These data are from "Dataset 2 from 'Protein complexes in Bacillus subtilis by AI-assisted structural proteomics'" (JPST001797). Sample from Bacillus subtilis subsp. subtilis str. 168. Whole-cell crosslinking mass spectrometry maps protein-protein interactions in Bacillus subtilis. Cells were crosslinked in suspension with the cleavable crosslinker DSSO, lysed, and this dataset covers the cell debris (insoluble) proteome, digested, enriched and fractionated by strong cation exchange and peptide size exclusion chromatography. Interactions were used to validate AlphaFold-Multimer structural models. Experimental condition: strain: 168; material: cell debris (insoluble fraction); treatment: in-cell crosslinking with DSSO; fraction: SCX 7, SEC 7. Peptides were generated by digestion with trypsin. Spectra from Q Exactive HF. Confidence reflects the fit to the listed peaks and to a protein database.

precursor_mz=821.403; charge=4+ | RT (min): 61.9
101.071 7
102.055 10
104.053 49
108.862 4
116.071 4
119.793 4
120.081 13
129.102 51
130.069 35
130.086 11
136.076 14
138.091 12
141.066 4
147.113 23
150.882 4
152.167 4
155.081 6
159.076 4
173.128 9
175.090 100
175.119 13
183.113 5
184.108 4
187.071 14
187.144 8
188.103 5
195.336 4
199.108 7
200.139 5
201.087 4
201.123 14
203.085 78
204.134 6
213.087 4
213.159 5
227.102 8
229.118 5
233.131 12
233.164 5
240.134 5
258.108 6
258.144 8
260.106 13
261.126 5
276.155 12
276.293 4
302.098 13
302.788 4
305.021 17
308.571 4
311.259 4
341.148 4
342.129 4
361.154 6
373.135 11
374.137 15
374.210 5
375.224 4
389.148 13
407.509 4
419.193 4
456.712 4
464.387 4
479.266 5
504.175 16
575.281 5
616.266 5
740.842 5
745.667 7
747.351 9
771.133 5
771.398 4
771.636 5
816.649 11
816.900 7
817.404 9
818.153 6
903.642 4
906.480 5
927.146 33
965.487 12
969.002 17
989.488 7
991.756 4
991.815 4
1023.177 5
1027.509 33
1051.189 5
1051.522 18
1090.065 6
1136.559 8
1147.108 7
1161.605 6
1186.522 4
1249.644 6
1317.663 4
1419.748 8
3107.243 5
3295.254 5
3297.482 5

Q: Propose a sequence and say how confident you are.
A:
  MAGEDPEM(+15.99)IEVKPGYTVGLLFNKEDQVEK - secure

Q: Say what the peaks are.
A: 101.071: imm(Q) | 102.055: imm(E) | 104.053: imm(M) | 120.081: imm(F) | 129.102: y1-H2O+ | 130.069: y2-NH3++ | 130.086: y1-NH3+ | 136.076: imm(Y) | 147.113: y1+ | 155.081: int PG | 159.076: int GE-CO | 173.128: int TV-CO | 175.090: a2+ | 183.113: int TV-H2O | 187.071: int GE | 199.108: int PE-CO | 201.123: int TV | 203.085: b2+ | 213.087: int DP | 227.102: int PE | 229.118: int EV | 233.131: int M(+15.99)I-CO | 258.108: int AGE | 258.144: y2-H2O+ | 260.106: b3+ | 261.126: int M(+15.99)I | 276.155: y2+ | 302.098: int GED | 342.129: int EDP | 361.154: a4+ | 373.135: int EDQ | 374.137: int PEM(+15.99) | 375.224: y3+ | 389.148: b4+ | 419.193: int PGYT | 504.175: b5+ | 575.281: int PGYTVG | 616.266: int PEM(+15.99)IE | 747.351: y6+ | 816.900: precursor-H2O++++ | 927.146: y24+++ | 965.487: y25+++ | 969.002: y17++ | 989.488: y8+ | 1027.509: y27+++ | 1051.189: y28+++ | 1136.559: y9+ | 1147.108: y20++ | 1249.644: y10+ | 1419.748: y12+

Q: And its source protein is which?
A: Regulator of sigma-W protease RasP (rasP, O31754), residues 69 to 97.